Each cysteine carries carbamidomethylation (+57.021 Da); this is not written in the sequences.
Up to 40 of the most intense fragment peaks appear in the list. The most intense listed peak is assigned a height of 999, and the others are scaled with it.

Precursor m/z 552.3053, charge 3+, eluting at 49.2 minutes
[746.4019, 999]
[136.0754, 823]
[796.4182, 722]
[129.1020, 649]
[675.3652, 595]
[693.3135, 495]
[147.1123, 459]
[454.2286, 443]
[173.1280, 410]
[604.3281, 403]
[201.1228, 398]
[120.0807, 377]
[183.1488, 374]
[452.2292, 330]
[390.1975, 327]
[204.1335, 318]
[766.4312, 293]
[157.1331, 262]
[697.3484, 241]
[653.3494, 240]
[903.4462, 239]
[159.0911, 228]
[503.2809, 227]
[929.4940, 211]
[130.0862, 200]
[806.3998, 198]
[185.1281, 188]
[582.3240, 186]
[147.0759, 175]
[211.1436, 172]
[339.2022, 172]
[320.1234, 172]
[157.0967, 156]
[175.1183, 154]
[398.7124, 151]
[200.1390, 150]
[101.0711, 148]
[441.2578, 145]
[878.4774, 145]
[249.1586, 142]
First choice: VDKPIQDIAATLNEK
Posterior probability: 99%
Share of listed intensity explained: 43% | Bond coverage: 7 of 14 | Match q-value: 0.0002 | Protein: Nesprin-1-like (LOC116308019, A0A6P8J3K3) | Neutral mass: 1653.894 Da
Peak labels: immonium Q = 101.0711, y1-18 = 129.1020, y1-17 = 130.0862, y1 = 147.1123, int(PIQ) = 339.2022, y3 = 390.1975, b7^2+ = 398.7124, int(PIQD) = 454.2286, y4 = 503.2809, y5 = 604.3281, y6 = 675.3652, y7 = 746.4019, b7 = 796.4182

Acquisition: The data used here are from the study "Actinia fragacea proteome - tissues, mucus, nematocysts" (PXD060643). The sample derives from Actinia fragacea. Sample details: material: nematocysts; extract: SDT buffer protein extract, trypsin digest. Digest: trypsin. Instrument used: Q Exactive HF.